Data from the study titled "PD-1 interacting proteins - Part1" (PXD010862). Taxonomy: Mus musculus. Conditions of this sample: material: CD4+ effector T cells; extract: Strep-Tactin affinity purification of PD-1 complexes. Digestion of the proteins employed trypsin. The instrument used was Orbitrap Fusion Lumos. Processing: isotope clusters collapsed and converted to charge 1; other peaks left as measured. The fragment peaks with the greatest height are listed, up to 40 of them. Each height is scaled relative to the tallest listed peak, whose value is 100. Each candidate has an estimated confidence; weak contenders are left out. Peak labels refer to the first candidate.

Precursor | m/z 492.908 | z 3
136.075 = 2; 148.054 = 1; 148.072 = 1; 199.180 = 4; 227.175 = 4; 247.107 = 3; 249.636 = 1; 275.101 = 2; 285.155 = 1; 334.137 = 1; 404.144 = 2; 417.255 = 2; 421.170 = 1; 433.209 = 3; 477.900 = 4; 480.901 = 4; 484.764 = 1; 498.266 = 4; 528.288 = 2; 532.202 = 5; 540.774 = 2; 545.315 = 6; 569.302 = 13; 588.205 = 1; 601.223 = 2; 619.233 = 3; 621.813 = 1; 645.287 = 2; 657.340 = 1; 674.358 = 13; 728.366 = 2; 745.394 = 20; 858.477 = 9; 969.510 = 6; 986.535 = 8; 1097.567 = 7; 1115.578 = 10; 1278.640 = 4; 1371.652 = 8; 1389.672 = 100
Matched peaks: 417.26 = y3, 545.32 = y4, 674.36 = y5, 745.39 = y6, 858.48 = y7, 986.54 = y8, 1115.58 = y9, 1278.64 = y10, 1389.67 = y11, 619.23 = b5, 528.29 = y4-NH3, 728.37 = y6-NH3, 969.51 = y8-NH3, 484.76 = y8-H2O 2+, 1097.57 = y9-H2O, 1371.65 = y11-H2O, 601.22 = b5-H2O, 334.14 = a3, 247.11 = int Q[-17.0265]Y-CO, 275.10 = int Q[-17.0265]Y, 404.14 = int Q[-17.0265]YE, 421.17 = int YEQ, 532.20 = int Q[-17.0265]YEQ, 136.08 = Imm-Y
Proposed peptides:
1. SQ[-17.0265]YEQLAEQNRK - 0.75
Measured neutral mass: 1475.702 Da